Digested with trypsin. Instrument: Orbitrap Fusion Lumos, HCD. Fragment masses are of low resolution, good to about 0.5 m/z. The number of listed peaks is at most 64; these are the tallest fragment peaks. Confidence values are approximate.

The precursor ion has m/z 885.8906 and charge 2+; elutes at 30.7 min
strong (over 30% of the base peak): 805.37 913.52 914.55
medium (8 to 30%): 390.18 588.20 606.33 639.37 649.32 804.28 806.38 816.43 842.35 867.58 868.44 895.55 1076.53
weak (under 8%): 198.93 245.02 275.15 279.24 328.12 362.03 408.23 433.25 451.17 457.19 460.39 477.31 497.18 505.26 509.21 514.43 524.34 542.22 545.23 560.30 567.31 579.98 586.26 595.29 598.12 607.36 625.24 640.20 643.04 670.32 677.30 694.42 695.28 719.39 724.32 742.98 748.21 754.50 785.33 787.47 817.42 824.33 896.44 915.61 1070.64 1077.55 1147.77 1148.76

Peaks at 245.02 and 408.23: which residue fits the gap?
The distance between the peaks is 163.21, which fits the residue mass of tyrosine (Y), 163.06.

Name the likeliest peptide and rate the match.
* EDYDTAYPPLTDDQK: near certain

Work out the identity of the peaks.
245.02: b2; 275.15: y2; 390.18: y3 or b3-H2O; 408.23: b3; 588.20: y5-H2O; 606.33: y5; 607.36: y5 isotope; 677.30: b6-H2O; 695.28: b6; 719.39: y6; 816.43: y7; 817.42: y7 isotope; 895.55: y8-H2O; 913.52: y8; 914.55: y8 isotope; 1076.53: y9; 1077.55: y9 isotope

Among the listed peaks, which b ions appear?
b2, b3 and b6.